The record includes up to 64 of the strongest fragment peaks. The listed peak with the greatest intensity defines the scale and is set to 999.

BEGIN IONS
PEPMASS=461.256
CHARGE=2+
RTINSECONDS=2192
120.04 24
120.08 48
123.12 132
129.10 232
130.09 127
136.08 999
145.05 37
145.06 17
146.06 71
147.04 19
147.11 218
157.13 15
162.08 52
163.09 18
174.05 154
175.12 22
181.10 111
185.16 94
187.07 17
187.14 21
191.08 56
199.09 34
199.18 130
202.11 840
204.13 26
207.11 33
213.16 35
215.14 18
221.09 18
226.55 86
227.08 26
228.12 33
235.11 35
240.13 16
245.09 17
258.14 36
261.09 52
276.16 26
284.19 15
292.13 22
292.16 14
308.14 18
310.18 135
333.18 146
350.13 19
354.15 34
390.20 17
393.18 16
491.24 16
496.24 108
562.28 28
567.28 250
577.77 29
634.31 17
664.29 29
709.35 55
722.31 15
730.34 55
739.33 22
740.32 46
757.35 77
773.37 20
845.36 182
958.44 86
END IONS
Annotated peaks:
- y1, 147.11
- y2, 204.13
- y4, 390.20
- y5, 491.24
- y6, 562.28
- y7, 709.35
- b2, 213.16
- y1-H2O, 129.10
- y1-NH3, 130.09
- a2, 185.16
- imm F, 120.08
Candidate: IVFATADGK, 90%
Mods: none; Share of listed intensity explained: 17%; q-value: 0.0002; Taxon: Fervidobacterium pennivorans; Stretches of unproven order: I1-V2, A6-D7

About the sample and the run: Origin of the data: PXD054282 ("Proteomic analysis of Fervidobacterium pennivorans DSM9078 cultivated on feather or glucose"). The origin of the sample is Fervidobacterium pennivorans DSM 9078. Recorded for this sample: strain: DSM 9078; genome: CP003260. Digestion of the proteins employed trypsin. The mass spectrometer was Orbitrap Exploris 480.